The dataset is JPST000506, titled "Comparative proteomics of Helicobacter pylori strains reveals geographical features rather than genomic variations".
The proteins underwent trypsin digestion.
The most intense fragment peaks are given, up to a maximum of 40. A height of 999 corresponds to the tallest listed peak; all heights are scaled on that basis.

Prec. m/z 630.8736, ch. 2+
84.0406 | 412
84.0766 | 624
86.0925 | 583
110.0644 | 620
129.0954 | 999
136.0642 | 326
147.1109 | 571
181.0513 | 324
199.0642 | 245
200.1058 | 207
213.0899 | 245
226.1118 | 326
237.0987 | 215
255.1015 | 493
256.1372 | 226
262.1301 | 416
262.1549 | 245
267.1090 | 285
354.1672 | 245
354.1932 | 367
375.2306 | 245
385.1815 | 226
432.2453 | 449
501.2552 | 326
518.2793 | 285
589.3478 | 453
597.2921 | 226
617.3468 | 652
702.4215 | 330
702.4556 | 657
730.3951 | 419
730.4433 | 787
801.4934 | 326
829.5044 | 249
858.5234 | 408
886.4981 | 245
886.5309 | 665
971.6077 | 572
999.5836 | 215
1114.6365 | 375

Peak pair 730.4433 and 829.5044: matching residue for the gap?
The interval measures 99.0611 and matches valine (V), residue mass 99.0684.

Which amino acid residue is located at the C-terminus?
Lysine, i.e. K.

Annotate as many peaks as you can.
  147.1109 y1+
  262.1301 y2+
  375.2306 y3+
  432.2453 y4+
  518.2793 b4+
  617.3468 b5+
  730.4433 b6+
  829.5044 b7+
  886.5309 b8+
  999.5836 b9+
  1114.6365 b10+
  971.6077 y9-H2O+
  255.1015 b2-NH3+
  354.1672 b3-NH3+
  501.2552 b4-NH3+
  589.3478 a5+
  858.5234 a8+

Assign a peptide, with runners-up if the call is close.
#1 DRVFVLVGLDK - near certain, 99%